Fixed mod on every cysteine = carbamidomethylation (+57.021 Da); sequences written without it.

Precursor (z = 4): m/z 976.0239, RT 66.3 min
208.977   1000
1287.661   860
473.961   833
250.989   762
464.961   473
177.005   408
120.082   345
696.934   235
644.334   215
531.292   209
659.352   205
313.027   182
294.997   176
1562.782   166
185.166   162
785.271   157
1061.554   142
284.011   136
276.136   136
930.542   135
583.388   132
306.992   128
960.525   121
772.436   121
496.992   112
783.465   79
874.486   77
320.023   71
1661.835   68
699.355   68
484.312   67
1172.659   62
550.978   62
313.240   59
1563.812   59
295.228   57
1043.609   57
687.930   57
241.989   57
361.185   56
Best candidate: LVASLVAEFLQFFNLDFTLAVFQPETSTLQGLEGR, high
Calculated monoisotopic mass: 3900.0349 Da; Precursor error: +8.1 ppm; Protein: Centrosomal protein 43 (CEP43, O95684); Protein positions: 73-107; Protein's organism: Homo sapiens
What each peak is: imm(F) (120.082), a2 (185.166), y3 (361.185), b5 (484.312), y5 (531.292), b6 (583.388), y12(2+) (644.334), y6 (659.352), y13-H2O(2+) (699.355), y7 (772.436), b8 (783.465), b9 (930.542), y9 (960.525), b10 (1043.609), y10 (1061.554), y12 (1287.661), y14 (1562.782), y15 (1661.835)

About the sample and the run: Sample origin: Homo sapiens. Protein cleavage by trypsin. The fragments were produced by HCD.